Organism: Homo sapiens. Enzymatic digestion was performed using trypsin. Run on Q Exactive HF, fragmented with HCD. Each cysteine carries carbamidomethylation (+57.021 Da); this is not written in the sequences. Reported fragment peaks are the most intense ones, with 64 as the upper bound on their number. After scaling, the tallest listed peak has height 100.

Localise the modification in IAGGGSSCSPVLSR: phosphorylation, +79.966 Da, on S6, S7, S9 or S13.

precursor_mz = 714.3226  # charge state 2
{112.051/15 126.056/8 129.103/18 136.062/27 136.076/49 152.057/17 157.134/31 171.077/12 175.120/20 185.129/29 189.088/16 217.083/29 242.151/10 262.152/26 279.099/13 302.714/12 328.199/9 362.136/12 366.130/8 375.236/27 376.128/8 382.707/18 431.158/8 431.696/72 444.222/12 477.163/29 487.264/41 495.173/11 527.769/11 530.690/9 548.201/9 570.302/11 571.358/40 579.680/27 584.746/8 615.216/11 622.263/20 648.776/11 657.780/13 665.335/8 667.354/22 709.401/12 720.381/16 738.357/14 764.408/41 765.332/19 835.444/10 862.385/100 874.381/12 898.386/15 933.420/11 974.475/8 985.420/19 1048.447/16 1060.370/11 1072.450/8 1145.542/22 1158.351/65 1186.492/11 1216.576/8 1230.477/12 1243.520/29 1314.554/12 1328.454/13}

Ion evidence (y6 at 738.357 and y7 at 898.386) fits S9, not S7. Looking at y6 at 738.357, y7 at 898.386 and y8 at 985.420, the match is with S9, not with S6. Evidence: y2 at 262.152, y3 at 375.236 and y5 at 571.358. Fits S9. Does not fit S13. The peptide is IAGGGSSCS[+79.9663]PVLSR, with the modification on S9.

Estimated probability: 0.99
Peak annotations:
a2: 157.134
y1: 175.120
b2: 185.129
b3: 242.151
y2: 262.152
y3: 375.236
y8-H3PO4++: 444.222
y5: 571.358
y11-H2O++: 584.746
y12++: 622.263
y13-H2O++: 648.776
y13++: 657.780
precursor-H3PO4++: 665.335
y6: 738.357
y7: 898.386
y9-H3PO4: 974.475
y8: 985.420
y9: 1072.450
y12-H3PO4: 1145.542
y11: 1186.492
y13-H3PO4: 1216.576
y12: 1243.520
y13: 1314.554